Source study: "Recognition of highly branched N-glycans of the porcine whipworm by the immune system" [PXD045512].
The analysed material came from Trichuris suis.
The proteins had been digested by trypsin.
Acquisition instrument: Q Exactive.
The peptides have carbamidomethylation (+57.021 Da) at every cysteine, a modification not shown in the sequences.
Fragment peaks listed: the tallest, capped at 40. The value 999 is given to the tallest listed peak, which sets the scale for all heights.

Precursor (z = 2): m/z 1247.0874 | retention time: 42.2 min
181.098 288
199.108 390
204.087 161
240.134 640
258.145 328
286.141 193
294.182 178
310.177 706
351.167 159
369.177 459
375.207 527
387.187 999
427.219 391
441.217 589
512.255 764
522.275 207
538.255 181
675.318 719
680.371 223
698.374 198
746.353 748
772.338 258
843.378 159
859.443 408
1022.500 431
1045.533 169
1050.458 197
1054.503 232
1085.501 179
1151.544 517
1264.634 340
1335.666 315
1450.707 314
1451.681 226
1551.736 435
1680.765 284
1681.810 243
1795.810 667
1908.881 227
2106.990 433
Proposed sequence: EKEPTIDETDALEYLAYAMYK [very strong, 99%]
Modified residues: none; Formula: C112H169N23O39S; Precursor mass error: -2.7 ppm; Explained intensity: 77%; Bond coverage: 17 of 20; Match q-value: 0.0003; Source protein: procollagen-proline 4-dioxygenase (M513_11518, A0A085LRK3); Order not shown by the fragments: E1-K2, P4-T5, Y20-K21
Peak assignments: 310.177 -> y2 | 441.217 -> y3 | 512.255 -> y4 | 675.318 -> y5 | 746.353 -> y6 | 859.443 -> y7 | 1022.500 -> y8 | 1151.544 -> y9 | 1264.634 -> y10 | 1335.666 -> y11 | 1450.707 -> y12 | 1551.736 -> y13 | 1680.765 -> y14 | 1795.810 -> y15 | 1908.881 -> y16 | 2106.990 -> y18 | 258.145 -> b2 | 387.187 -> b3 | 698.374 -> b6 | 240.134 -> b2-H2O | 369.177 -> b3-H2O | 181.098 -> internal PT-H2O | 199.108 -> internal PT | 427.219 -> internal PTID